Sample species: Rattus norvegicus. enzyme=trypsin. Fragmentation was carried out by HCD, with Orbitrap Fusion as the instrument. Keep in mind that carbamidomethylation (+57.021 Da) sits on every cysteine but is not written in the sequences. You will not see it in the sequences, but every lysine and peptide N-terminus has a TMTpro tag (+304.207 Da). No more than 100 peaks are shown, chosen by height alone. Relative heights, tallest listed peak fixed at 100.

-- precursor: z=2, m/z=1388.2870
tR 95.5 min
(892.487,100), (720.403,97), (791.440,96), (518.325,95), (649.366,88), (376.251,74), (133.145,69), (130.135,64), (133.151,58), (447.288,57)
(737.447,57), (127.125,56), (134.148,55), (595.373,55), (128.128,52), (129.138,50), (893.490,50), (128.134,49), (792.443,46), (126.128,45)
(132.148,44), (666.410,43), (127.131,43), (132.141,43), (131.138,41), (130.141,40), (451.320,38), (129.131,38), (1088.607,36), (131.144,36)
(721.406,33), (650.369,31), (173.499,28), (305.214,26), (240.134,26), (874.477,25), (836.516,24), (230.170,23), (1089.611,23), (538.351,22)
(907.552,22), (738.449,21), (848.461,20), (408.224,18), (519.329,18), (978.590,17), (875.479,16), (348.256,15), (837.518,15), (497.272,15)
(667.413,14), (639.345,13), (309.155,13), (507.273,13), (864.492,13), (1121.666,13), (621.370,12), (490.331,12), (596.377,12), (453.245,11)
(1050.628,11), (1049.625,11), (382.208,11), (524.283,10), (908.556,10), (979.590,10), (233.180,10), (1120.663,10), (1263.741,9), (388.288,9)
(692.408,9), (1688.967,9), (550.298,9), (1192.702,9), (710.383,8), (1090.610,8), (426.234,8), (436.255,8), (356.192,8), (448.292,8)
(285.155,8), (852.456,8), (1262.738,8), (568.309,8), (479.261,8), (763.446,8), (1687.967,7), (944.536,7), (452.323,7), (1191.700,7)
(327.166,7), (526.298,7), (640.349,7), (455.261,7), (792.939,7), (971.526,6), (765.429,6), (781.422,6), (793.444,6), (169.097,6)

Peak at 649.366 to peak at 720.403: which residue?
The step is 71.037; alanine (A) has residue mass 71.037 and matches it.

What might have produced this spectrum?
AAAMAATPVPAASVAAAAAAVAAGSK (very high, 99%)

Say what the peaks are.
126.128,reporter
127.125,reporter
127.131,reporter
128.128,reporter
128.134,reporter
129.131,reporter
129.138,reporter
130.135,reporter
130.141,reporter
131.138,reporter
131.144,reporter
132.141,reporter
132.148,reporter
133.145,reporter
133.151,reporter
134.148,reporter
169.097,PA internal
240.134,PAA internal
285.155,AAAA internal
305.214,cleaved tag
327.166,PAAS internal
348.256,a(1)
376.251,b(1)
426.234,PAASV internal
436.255,PVPAA internal
447.288,b(2)
448.292,b(2) iso1
451.320,y(1)
452.323,y(1) iso1
490.331,a(3)
497.272,PAASVA internal
518.325,b(3)
519.329,b(3) iso1
538.351,y(2)
595.373,y(3)
596.377,y(3) iso1
621.370,a(4)
649.366,b(4)
650.369,b(4) iso1
666.410,y(4)
667.413,y(4) iso1
692.408,a(5)
720.403,b(5)
721.406,b(5) iso1
737.447,y(5)
738.449,y(5) iso1
763.446,a(6)
791.440,b(6)
792.443,b(6) iso1
793.444,b(6) iso2
836.516,y(6)
837.518,y(6) iso1
864.492,a(7)
874.477,b(7)-H2O
875.479,b(7)-H2O iso1
892.487,b(7)
893.490,b(7) iso1
907.552,y(7)
908.556,y(7) iso1
971.526,b(8)-H2O
978.590,y(8)
979.590,y(8) iso1
1049.625,y(9)
1050.628,y(9) iso1
1088.607,b(9)
1089.611,b(9) iso1
1090.610,b(9) iso2
1120.663,y(10)
1121.666,y(10) iso1
1191.700,y(11)
1192.702,y(11) iso1
1262.738,y(12)
1263.741,y(12) iso1
1687.967,y(17)
1688.967,y(17) iso1

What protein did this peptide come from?
Guanylate cyclase soluble subunit alpha-2 (Gucy1a2, Q9WVI4), residues 50 to 75.

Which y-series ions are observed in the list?
y1, y2, y3, y4, y5, y6, y7, y8, y9, y10, y11, y12 and y17.

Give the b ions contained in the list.
b1, b2, b3, b4, b5, b6, b7 and b9.

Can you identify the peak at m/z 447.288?
The peak at m/z 447.288 belongs to b(2), i.e. the first 2 residues (AA), charge 1+.